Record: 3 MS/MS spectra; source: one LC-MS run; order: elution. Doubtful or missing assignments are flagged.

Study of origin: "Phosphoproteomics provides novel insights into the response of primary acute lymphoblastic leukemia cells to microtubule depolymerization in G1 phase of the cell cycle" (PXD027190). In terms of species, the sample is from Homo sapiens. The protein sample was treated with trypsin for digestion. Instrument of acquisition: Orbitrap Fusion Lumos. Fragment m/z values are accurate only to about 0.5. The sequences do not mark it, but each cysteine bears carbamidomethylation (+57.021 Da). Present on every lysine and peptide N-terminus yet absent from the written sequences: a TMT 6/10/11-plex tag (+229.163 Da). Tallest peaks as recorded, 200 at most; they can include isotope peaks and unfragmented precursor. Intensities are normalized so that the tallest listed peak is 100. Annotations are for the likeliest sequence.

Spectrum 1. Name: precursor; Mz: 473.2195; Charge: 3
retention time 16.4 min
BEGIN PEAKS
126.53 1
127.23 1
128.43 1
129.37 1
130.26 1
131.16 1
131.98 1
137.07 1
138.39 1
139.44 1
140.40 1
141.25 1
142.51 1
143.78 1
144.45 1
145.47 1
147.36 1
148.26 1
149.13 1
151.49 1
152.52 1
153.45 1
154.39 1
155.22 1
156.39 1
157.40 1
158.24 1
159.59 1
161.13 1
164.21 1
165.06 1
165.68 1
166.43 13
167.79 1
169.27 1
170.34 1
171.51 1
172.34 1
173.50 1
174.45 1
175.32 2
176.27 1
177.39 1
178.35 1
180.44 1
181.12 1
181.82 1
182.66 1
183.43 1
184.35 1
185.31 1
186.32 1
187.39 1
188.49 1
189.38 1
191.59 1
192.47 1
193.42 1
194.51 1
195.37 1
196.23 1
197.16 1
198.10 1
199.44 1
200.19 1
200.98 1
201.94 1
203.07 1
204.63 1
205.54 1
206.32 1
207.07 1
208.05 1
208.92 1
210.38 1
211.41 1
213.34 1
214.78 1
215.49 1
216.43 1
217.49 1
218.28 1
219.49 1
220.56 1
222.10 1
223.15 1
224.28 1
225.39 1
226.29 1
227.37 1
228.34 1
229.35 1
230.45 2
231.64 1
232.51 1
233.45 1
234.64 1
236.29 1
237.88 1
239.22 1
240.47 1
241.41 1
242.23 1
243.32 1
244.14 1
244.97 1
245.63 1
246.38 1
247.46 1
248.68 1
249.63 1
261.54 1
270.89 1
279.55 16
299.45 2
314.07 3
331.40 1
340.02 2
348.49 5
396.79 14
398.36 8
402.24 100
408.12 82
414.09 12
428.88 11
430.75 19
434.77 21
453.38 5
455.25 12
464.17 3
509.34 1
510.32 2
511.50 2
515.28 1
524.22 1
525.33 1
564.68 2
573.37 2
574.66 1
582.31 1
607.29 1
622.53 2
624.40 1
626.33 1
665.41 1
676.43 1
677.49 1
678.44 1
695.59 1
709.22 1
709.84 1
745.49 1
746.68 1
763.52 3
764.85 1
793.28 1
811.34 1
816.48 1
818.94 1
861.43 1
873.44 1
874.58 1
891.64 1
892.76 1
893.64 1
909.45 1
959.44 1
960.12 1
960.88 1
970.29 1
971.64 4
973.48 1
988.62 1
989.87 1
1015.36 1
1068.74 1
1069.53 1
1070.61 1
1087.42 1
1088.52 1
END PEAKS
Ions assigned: 175.32 [y1 +R], 166.43 [y2++ +R], 279.55 [y4++ +PE], 510.32 [b2 +S(+79.97)L], 622.53 [b8++], 763.52 [b5-H3PO4], 430.75 [b6-H3PO4++], 573.37 [b8-H3PO4++]
Top hit: S(+79.97)LPSS(+79.97)PERR
Certainty: low
Alternative assignments: S(+79.97)LPS(+79.97)SPERR - very low; SLPS(+79.97)S(+79.97)PERR - very low
From protein: Protein phosphatase 1 regulatory subunit 3D (PPP1R3D, O95685)
Observed mass: 1416.637 Da

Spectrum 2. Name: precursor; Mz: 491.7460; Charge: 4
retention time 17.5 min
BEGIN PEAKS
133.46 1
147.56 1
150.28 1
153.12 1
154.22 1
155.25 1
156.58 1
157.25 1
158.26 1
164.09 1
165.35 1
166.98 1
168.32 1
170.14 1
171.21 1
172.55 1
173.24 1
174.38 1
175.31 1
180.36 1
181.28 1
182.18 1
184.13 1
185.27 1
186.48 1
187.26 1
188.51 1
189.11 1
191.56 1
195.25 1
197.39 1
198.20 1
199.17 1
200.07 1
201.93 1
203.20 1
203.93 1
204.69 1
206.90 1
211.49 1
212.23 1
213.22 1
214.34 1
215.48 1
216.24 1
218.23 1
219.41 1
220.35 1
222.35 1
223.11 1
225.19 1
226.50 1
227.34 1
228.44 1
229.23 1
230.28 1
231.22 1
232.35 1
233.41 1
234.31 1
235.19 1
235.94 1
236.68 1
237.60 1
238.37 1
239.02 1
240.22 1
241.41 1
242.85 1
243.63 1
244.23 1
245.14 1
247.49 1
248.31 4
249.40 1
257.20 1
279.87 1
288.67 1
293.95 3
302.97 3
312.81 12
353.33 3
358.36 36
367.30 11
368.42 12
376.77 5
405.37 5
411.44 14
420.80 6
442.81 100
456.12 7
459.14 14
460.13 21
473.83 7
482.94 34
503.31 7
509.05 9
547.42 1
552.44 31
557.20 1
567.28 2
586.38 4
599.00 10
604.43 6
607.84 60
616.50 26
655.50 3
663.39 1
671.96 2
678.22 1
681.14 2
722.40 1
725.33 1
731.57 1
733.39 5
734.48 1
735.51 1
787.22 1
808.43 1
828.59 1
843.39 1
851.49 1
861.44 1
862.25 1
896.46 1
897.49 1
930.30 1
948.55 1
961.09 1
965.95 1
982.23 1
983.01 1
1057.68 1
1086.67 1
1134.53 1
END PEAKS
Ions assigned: 368.42 [y6++], 509.05 [y8++ +NS(+79.97)], 552.44 [y9++ +S], 616.50 [y10++ +Q], 411.44 [y10+++], 681.14 [y11++ +E], 604.43 [b3 +ICT], 733.39 [b4 +E], 367.30 [b4++], 460.13 [y8-H3PO4++], 586.38 [b3-H2O], 734.48 [b4 M+1]
Top hit: ICTEQSNS(+79.97)PPPIRR
Certainty: moderate
Alternative assignments: ICTEQS(+79.97)NSPPPIRR - very low
From protein: Tyrosine-protein phosphatase non-receptor type 14 (PTPN14, Q15678)
Observed mass: 1962.955 Da

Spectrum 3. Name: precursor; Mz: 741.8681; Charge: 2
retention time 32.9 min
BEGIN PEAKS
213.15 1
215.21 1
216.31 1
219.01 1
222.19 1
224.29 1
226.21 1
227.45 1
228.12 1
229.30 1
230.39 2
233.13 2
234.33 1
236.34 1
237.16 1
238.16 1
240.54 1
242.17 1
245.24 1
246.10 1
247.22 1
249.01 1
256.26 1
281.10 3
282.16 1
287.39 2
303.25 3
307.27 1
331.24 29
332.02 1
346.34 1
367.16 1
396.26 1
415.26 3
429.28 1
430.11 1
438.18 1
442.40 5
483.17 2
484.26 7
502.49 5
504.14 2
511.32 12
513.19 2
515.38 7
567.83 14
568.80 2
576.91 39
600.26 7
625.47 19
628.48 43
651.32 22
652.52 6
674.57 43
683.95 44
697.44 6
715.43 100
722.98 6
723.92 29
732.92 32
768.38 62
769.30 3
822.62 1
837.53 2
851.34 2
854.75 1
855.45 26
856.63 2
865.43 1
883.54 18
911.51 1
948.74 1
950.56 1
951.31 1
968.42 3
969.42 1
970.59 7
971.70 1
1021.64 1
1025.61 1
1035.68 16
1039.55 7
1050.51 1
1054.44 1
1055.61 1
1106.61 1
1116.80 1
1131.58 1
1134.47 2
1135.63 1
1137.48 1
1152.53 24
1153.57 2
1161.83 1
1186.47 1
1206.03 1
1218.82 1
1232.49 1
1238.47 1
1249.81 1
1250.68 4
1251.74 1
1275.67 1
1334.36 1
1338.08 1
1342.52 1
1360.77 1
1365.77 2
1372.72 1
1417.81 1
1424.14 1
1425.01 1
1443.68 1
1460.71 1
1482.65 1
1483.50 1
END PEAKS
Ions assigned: 233.13 [y2 +DV], 513.19 [y4 +S(+79.97)L], 600.26 [y5 +S], 768.38 [y7 +PA], 855.45 [y8 +S], 968.42 [y9 +L], 1152.53 [y11 +PS], 331.24 [b1 +T], 515.38 [b3 +PS], 628.48 [b4 +L], 715.43 [b5 +S], 883.54 [b7 +PA], 970.59 [b8 +S], 1250.68 [b10 +S(+79.97)L], 1365.77 [b11 +D], 415.26 [y4-H3PO4], 502.49 [y5-H3PO4], 1134.47 [y11-H2O], 697.44 [b5-H2O], 1039.55 [b9-H3PO4], 576.91 [b10-H3PO4++], 303.25 [a1], 732.92 [prec-H2O++], 769.30 [y7 M+1], 856.63 [y8 M+1], 969.42 [y9 M+1], 971.70 [b8 M+1], 1135.63 [y11-H2O M+1], 1153.57 [y11 M+1], 1251.74 [b10 M+1]
Top hit: TPSLSPASS(+79.97)LDV
Certainty: very high
Formula: C58[13C]4H105N13[15N]O25P
Calculated monoisotopic mass: 1481.7217 Da
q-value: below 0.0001
From protein: Echinoderm microtubule-associated protein-like 3 (EML3, Q32P44)
Observed mass: 1481.722 Da